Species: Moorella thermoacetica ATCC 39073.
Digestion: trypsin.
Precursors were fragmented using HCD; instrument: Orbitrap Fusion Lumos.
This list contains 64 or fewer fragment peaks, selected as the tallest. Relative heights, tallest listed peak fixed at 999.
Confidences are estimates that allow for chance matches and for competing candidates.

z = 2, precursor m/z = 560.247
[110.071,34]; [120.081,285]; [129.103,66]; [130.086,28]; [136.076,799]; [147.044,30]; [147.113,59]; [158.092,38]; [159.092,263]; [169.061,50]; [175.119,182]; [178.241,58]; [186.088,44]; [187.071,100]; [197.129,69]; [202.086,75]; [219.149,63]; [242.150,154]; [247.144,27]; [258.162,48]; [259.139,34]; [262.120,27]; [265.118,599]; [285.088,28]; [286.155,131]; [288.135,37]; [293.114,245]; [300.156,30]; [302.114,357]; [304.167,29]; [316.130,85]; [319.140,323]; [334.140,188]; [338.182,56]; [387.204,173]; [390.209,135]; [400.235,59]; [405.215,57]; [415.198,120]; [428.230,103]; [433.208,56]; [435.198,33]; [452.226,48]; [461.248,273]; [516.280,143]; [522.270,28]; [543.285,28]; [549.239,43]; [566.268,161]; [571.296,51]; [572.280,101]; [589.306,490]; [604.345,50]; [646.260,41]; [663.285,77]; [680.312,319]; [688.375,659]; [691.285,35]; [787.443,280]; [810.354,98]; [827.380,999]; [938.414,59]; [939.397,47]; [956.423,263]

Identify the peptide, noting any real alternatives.
YEFNNNYR (99%)

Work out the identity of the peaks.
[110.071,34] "n/a"; [120.081,285] "immonium F"; [129.103,66] "n/a"; [130.086,28] "n/a"; [136.076,799] "immonium Y"; [147.044,30] "n/a"; [147.113,59] "n/a"; [158.092,38] "y1-NH3"; [159.092,263] "n/a"; [169.061,50] "n/a"; [175.119,182] "y1"; [178.241,58] "n/a"; [186.088,44] "n/a"; [187.071,100] "n/a"; [197.129,69] "n/a"; [202.086,75] "n/a"; [219.149,63] "n/a"; [242.150,154] "n/a"; [247.144,27] "n/a"; [258.162,48] "n/a"; [259.139,34] "n/a"; [262.120,27] "int(FN)"; [265.118,599] "a2"; [285.088,28] "n/a"; [286.155,131] "n/a"; [288.135,37] "n/a"; [293.114,245] "b2"; [300.156,30] "n/a"; [302.114,357] "n/a"; [304.167,29] "n/a"; [316.130,85] "n/a"; [319.140,323] "n/a"; [334.140,188] "n/a"; [338.182,56] "y2"; [387.204,173] "n/a"; [390.209,135] "n/a"; [400.235,59] "n/a"; [405.215,57] "n/a"; [415.198,120] "n/a"; [428.230,103] "n/a"; [433.208,56] "n/a"; [435.198,33] "y3-NH3"; [452.226,48] "y3"; [461.248,273] "n/a"; [516.280,143] "n/a"; [522.270,28] "n/a"; [543.285,28] "n/a"; [549.239,43] "y4-NH3"; [566.268,161] "y4"; [571.296,51] "n/a"; [572.280,101] "n/a"; [589.306,490] "n/a"; [604.345,50] "n/a"; [646.260,41] "n/a"; [663.285,77] "y5-NH3"; [680.312,319] "y5"; [688.375,659] "n/a"; [691.285,35] "n/a"; [787.443,280] "n/a"; [810.354,98] "y6-NH3"; [827.380,999] "y6"; [938.414,59] "y7-H2O"; [939.397,47] "y7-NH3"; [956.423,263] "y7"
Another precursor seems to contribute: EGFVVQAGTGR, charge 2, m/z 560.79; its peaks: 187.071 [b2] | 334.140 [b3] | 390.209 [y4] | 433.208 [b4] | 461.248 [y5] | 589.306 [y6] | 688.375 [y7] | 787.443 [y8]